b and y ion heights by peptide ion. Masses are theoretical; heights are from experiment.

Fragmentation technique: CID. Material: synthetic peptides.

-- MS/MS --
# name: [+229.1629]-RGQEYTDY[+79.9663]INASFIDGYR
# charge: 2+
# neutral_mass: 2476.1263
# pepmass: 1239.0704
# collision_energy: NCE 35
MZ & norm. int. & annotation \\
386.271 & 30 & b1+ \\
395.204 & 410 & y3+ \\
443.293 & 20 & b2+ \\
510.231 & 30 & y4+ \\
521.751 & 10 & y9++ \\
571.351 & 50 & b3+ \\
623.315 & 40 & y5+ \\
699.808 & 30 & y11++ \\
700.394 & 180 & b4+ \\
757.322 & 20 & y12++ \\
770.383 & 60 & y6+ \\
775.348 & 30 & b10++ \\
807.845 & 30 & y13++ \\
857.415 & 150 & y7+ \\
863.457 & 70 & b5+ \\
889.377 & 20 & y14++ \\
927.917 & 20 & b13++ \\
928.452 & 130 & y8+ \\
953.898 & 30 & y15++ \\
964.505 & 120 & b6+ \\
984.459 & 60 & b14++ \\
1017.928 & 50 & y16++ \\
1041.972 & 50 & b15++ \\
1042.495 & 140 & y9+ \\
1046.438 & 50 & y17++ \\
1070.483 & 20 & b16++ \\
1079.532 & 1000 & b7+ \\
1152.015 & 150 & b17++ \\
1155.579 & 70 & y10+ \\
1322.562 & 40 & b8+ \\
1398.609 & 570 & y11+ \\
1435.646 & 40 & b9+ \\
1513.636 & 30 & y12+ \\
1549.689 & 40 & b10+ \\
1614.684 & 50 & y13+ \\
1620.726 & 50 & b11+ \\
1707.758 & 20 & b12+ \\
1777.747 & 80 & y14+ \\
1854.826 & 30 & b13+ \\
1906.790 & 10 & y15+ \\
1967.910 & 50 & b14+ \\

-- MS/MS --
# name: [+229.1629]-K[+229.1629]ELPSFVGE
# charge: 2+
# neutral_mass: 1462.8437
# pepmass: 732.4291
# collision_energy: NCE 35
MZ & norm. int. & annotation \\
463.807 & 40 & b4++ \\
507.323 & 210 & b5++ \\
580.858 & 650 & b6++ \\
587.428 & 50 & b1+ \\
630.392 & 1000 & b7++ \\
635.304 & 110 & y6+ \\
658.903 & 380 & b8++ \\
716.471 & 130 & b2+ \\
748.388 & 30 & y7+ \\
829.555 & 220 & b3+ \\
1013.640 & 40 & b5+ \\
1160.708 & 50 & b6+ \\

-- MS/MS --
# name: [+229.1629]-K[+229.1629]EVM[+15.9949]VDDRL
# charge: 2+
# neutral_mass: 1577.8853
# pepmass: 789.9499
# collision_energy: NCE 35
MZ & norm. int. & annotation \\
288.203 & 500 & y2+ \\
403.230 & 1000 & y3+ \\
716.471 & 333 & b2+ \\
724.403 & 333 & b8++ \\
1176.670 & 1000 & b6+ \\
1291.697 & 333 & b7+ \\

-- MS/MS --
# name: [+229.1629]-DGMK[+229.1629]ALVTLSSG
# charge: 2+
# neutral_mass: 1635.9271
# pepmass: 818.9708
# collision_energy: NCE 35
MZ & norm. int. & annotation \\
345.197 & 260 & b1+ \\
402.219 & 20 & b2+ \\
464.235 & 20 & y5+ \\
533.259 & 30 & b3+ \\
537.823 & 390 & b6++ \\
552.845 & 20 & y9++ \\
563.304 & 10 & y6+ \\
587.357 & 650 & b7++ \\
618.365 & 30 & y10++ \\
637.881 & 1000 & b8++ \\
646.876 & 90 & y11++ \\
676.388 & 40 & y7+ \\
694.423 & 530 & b9++ \\
737.939 & 950 & b10++ \\
747.425 & 40 & y8+ \\
781.455 & 690 & b11++ \\
890.517 & 60 & b4+ \\
961.554 & 70 & b5+ \\
1074.638 & 110 & b6+ \\
1104.683 & 40 & y9+ \\
1173.707 & 180 & b7+ \\
1235.723 & 10 & y10+ \\
1274.754 & 60 & b8+ \\
1292.745 & 140 & y11+ \\
1387.838 & 10 & b9+ \\

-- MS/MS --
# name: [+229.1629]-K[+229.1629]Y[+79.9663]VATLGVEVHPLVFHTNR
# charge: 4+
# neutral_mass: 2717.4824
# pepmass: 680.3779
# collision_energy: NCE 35
MZ & norm. int. & annotation \\
387.206 & 20 & y6++ \\
390.210 & 30 & y3+ \\
443.748 & 20 & y7++ \\
465.267 & 40 & b3++ \\
483.265 & 40 & y12+++ \\
492.275 & 330 & y8++ \\
500.785 & 50 & b4++ \\
502.272 & 10 & y13+++ \\
527.268 & 80 & y4+ \\
551.309 & 90 & b5++ \\
560.804 & 30 & y9++ \\
573.649 & 30 & y15+++ \\
579.323 & 330 & b11+++ \\
587.428 & 10 & b1+ \\
597.328 & 30 & y16+++ \\
607.851 & 110 & b6++ \\
610.338 & 190 & y10++ \\
611.674 & 70 & b12+++ \\
636.362 & 210 & b7++ \\
649.369 & 130 & b13+++ \\
674.337 & 100 & y5+ \\
674.860 & 20 & y11++ \\
685.896 & 160 & b8++ \\
711.361 & 10 & y18+++ \\
724.394 & 10 & y12++ \\
731.414 & 20 & b15+++ \\
750.417 & 1000 & b9++ \\
752.905 & 40 & y13++ \\
773.405 & 130 & y6+ \\
777.101 & 20 & b16+++ \\
799.952 & 600 & b10++ \\
809.447 & 30 & y14++ \\
810.783 & 10 & b17+++ \\
830.458 & 10 & b2+ \\
848.798 & 50 & b18+++ \\
859.970 & 30 & y15++ \\
868.481 & 180 & b11++ \\
886.489 & 60 & y7+ \\
895.489 & 30 & y16++ \\
929.526 & 10 & b3+ \\
983.542 & 620 & y8+ \\
1000.563 & 10 & b4+ \\
1023.084 & 10 & b14++ \\
1120.601 & 20 & y9+ \\

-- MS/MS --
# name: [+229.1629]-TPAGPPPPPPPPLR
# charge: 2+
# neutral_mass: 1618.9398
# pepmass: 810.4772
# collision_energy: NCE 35
MZ & norm. int. & annotation \\
288.203 & 10 & y2+ \\
331.218 & 420 & b1+ \\
385.256 & 10 & y3+ \\
387.237 & 40 & y7++ \\
428.271 & 10 & b2+ \\
435.763 & 80 & y8++ \\
482.309 & 40 & y4+ \\
484.290 & 80 & y9++ \\
499.308 & 140 & b3+ \\
532.816 & 170 & y10++ \\
556.329 & 420 & b4+ \\
561.327 & 50 & y11++ \\
579.361 & 90 & y5+ \\
596.846 & 10 & y12++ \\
645.372 & 310 & y13++ \\
653.382 & 120 & b5+ \\
676.414 & 110 & y6+ \\
750.435 & 60 & b6+ \\
773.467 & 170 & y7+ \\
847.488 & 20 & b7+ \\
870.520 & 220 & y8+ \\
944.540 & 20 & b8+ \\
967.572 & 300 & y9+ \\
1041.593 & 30 & b9+ \\
1064.625 & 480 & y10+ \\
1121.647 & 180 & y11+ \\
1192.684 & 50 & y12+ \\
1289.736 & 1000 & y13+ \\
1445.835 & 60 & b13+ \\

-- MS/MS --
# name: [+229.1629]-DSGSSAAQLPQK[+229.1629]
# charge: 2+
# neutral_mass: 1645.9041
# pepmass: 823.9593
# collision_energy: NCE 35
MZ & norm. int. & annotation \\
345.197 & 80 & b1+ \\
376.276 & 170 & y1+ \\
432.229 & 30 & b2+ \\
489.251 & 30 & b3+ \\
504.334 & 40 & y2+ \\
576.283 & 50 & b4+ \\
601.387 & 1000 & y3+ \\
663.315 & 80 & b5+ \\
714.471 & 240 & y4+ \\
734.352 & 150 & b6+ \\
805.389 & 170 & b7+ \\
842.530 & 80 & y5+ \\
913.567 & 120 & y6+ \\
933.448 & 530 & b8+ \\
984.604 & 60 & y7+ \\
1046.532 & 620 & b9+ \\
1071.636 & 50 & y8+ \\
1143.584 & 10 & b10+ \\
1158.668 & 30 & y9+ \\
1215.689 & 40 & y10+ \\
1271.643 & 60 & b11+ \\
1302.721 & 90 & y11+ \\

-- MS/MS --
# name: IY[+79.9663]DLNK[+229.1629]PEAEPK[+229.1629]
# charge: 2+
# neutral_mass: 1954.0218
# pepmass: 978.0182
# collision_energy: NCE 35
MZ & norm. int. & annotation \\
357.121 & 20 & b2+ \\
376.276 & 200 & y1+ \\
472.148 & 80 & b3+ \\
473.328 & 760 & y2+ \\
528.770 & 30 & b6++ \\
577.296 & 30 & b7++ \\
585.232 & 130 & b4+ \\
602.371 & 70 & y3+ \\
628.884 & 190 & y7++ \\
673.408 & 180 & y4+ \\
677.336 & 90 & b9++ \\
685.906 & 70 & y8++ \\
699.275 & 10 & b5+ \\
742.448 & 890 & y9++ \\
790.384 & 40 & b11++ \\
799.961 & 20 & y10++ \\
802.451 & 60 & y5+ \\
899.504 & 1000 & y6+ \\
921.476 & 290 & y11++ \\
1056.533 & 360 & b6+ \\
1153.586 & 40 & b7+ \\
1256.761 & 30 & y7+ \\
1282.628 & 60 & b8+ \\
1353.665 & 60 & b9+ \\
1482.708 & 120 & b10+ \\
1483.888 & 530 & y9+ \\
1598.915 & 20 & y10+ \\

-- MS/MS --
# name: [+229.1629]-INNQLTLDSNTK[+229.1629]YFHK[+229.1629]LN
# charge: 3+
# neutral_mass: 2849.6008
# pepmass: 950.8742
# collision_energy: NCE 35
MZ & norm. int. & annotation \\
343.254 & 45 & b1+ \\
370.734 & 15 & y4++ \\
457.297 & 61 & b2+ \\
571.340 & 76 & b3+ \\
603.403 & 91 & y3+ \\
699.399 & 318 & b4+ \\
704.429 & 45 & y7++ \\
740.462 & 136 & y4+ \\
754.953 & 106 & y8++ \\
811.975 & 136 & y9++ \\
812.483 & 167 & b5+ \\
855.491 & 1000 & y10++ \\
887.530 & 394 & y5+ \\
901.015 & 439 & b12++ \\
913.004 & 424 & y11++ \\
913.530 & 318 & b6+ \\
969.546 & 30 & y12++ \\
982.546 & 303 & b13++ \\
1020.070 & 136 & y13++ \\
1026.615 & 91 & b7+ \\
1050.593 & 106 & y6+ \\
1056.080 & 394 & b14++ \\
1076.612 & 106 & y14++ \\
1124.610 & 318 & b15++ \\
1140.641 & 76 & y15++ \\
1141.641 & 954 & b8+ \\
1197.663 & 61 & y16++ \\
1228.673 & 61 & b9+ \\
1254.684 & 227 & y17++ \\
1303.239 & 45 & b16++ \\
1342.716 & 45 & b10+ \\
1443.764 & 30 & b11+ \\
1709.974 & 15 & y10+ \\

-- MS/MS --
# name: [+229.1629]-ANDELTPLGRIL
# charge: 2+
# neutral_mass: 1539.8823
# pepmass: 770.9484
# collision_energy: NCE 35
MZ & norm. int. & annotation \\
301.207 & 62 & b1+ \\
401.287 & 25 & y3+ \\
415.250 & 100 & b2+ \\
458.309 & 75 & y4+ \\
530.277 & 800 & b3+ \\
571.393 & 12 & y5+ \\
648.859 & 712 & b10++ \\
659.320 & 325 & b4+ \\
668.445 & 262 & y6+ \\
705.401 & 1000 & b11++ \\
772.404 & 62 & b5+ \\
873.452 & 387 & b6+ \\
882.577 & 225 & y8+ \\
1011.620 & 712 & y9+ \\
1083.588 & 75 & b8+ \\
1126.647 & 50 & y10+ \\
1140.610 & 38 & b9+ \\
1240.690 & 88 & y11+ \\

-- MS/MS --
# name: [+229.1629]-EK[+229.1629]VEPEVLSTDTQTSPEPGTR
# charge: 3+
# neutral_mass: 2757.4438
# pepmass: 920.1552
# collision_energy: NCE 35
MZ & norm. int. & annotation \\
333.188 & 15 & y3+ \\
358.739 & 44 & b2++ \\
359.213 & 88 & b1+ \\
372.188 & 29 & y7++ \\
408.273 & 118 & b3++ \\
430.241 & 574 & y4+ \\
472.794 & 588 & b4++ \\
486.741 & 15 & y9++ \\
521.321 & 59 & b5++ \\
537.265 & 44 & y10++ \\
559.283 & 59 & y5+ \\
585.842 & 750 & b6++ \\
635.376 & 882 & b7++ \\
645.302 & 29 & y12++ \\
656.336 & 632 & y6+ \\
688.818 & 44 & y13++ \\
691.918 & 912 & b8++ \\
716.471 & 103 & b2+ \\
743.368 & 559 & y7+ \\
745.360 & 74 & y14++ \\
785.958 & 88 & b10++ \\
794.894 & 29 & y15++ \\
815.539 & 250 & b3+ \\
843.472 & 1000 & b11++ \\
844.416 & 632 & y8+ \\
859.416 & 74 & y16++ \\
893.996 & 250 & b12++ \\
907.942 & 44 & y17++ \\
944.582 & 323 & b4+ \\
958.025 & 559 & b13++ \\
972.463 & 44 & y18++ \\
972.474 & 265 & y9+ \\
1008.549 & 441 & b14++ \\
1021.997 & 29 & y19++ \\
1041.635 & 15 & b5+ \\
1052.065 & 441 & b15++ \\
1073.522 & 353 & y10+ \\
1100.591 & 29 & b16++ \\
1165.112 & 412 & b17++ \\
1170.677 & 118 & b6+ \\
1188.549 & 250 & y11+ \\
1200.626 & 59 & y20++ \\
1213.639 & 15 & b18++ \\
1242.150 & 15 & b19++ \\
1269.745 & 177 & b7+ \\
1289.597 & 177 & y12+ \\
1292.673 & 279 & b20++ \\
1376.629 & 338 & y13+ \\
1382.830 & 132 & b8+ \\
1469.862 & 29 & b9+ \\
1489.713 & 103 & y14+ \\
1570.909 & 29 & b10+ \\
1588.781 & 44 & y15+ \\
1685.936 & 74 & b11+ \\
1814.877 & 103 & y17+ \\

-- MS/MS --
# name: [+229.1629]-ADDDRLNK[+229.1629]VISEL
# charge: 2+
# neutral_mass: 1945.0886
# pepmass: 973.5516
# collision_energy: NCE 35
MZ & norm. int. & annotation \\
301.207 & 226 & b1+ \\
416.234 & 161 & b2+ \\
531.261 & 290 & b3+ \\
646.288 & 323 & b4+ \\
650.911 & 355 & y9++ \\
693.891 & 258 & b8++ \\
708.425 & 613 & y10++ \\
743.425 & 548 & b9++ \\
765.938 & 419 & y11++ \\
799.967 & 581 & b10++ \\
802.389 & 65 & b5+ \\
823.452 & 97 & y12++ \\
843.483 & 452 & b11++ \\
908.004 & 1000 & b12++ \\
915.473 & 65 & b6+ \\
917.587 & 323 & y6+ \\
1031.630 & 65 & y7+ \\
1144.714 & 65 & y8+ \\
1300.815 & 290 & y9+ \\
1415.842 & 258 & y10+ \\
1530.869 & 97 & y11+ \\

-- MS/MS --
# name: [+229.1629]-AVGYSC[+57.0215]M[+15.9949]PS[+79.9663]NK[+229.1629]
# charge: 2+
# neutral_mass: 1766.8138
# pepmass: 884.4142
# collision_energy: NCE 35
MZ & norm. int. & annotation \\
301.207 & 150 & b1+ \\
376.276 & 470 & y1+ \\
400.276 & 410 & b2+ \\
457.297 & 150 & b3+ \\
490.319 & 580 & y2+ \\
531.222 & 10 & y6++ \\
574.738 & 70 & y7++ \\
620.361 & 260 & b4+ \\
656.269 & 1000 & y8++ \\
657.317 & 350 & y3+ \\
684.780 & 20 & y9++ \\
707.393 & 170 & b5+ \\
734.314 & 40 & y10++ \\
754.370 & 330 & y4+ \\
867.423 & 480 & b6+ \\
901.405 & 70 & y5+ \\
1014.459 & 990 & b7+ \\
1061.436 & 30 & y6+ \\
1111.511 & 20 & b8+ \\
1148.468 & 140 & y7+ \\
1278.510 & 40 & b9+ \\
1311.531 & 70 & y8+ \\
1368.553 & 200 & y9+ \\
1392.553 & 130 & b10+ \\
1467.621 & 60 & y10+ \\

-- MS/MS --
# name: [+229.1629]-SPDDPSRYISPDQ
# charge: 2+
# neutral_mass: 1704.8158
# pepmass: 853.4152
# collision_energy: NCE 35
MZ & norm. int. & annotation \\
317.202 & 40 & b1+ \\
359.156 & 10 & y3+ \\
529.282 & 100 & b3+ \\
630.825 & 30 & b9++ \\
644.309 & 1000 & b4+ \\
646.791 & 10 & y11++ \\
695.318 & 20 & y12++ \\
722.336 & 30 & y6+ \\
780.381 & 260 & b12++ \\
828.394 & 10 & b6+ \\
1062.521 & 970 & y9+ \\
1177.548 & 40 & y10+ \\
1260.642 & 10 & b9+ \\
1389.628 & 20 & y12+ \\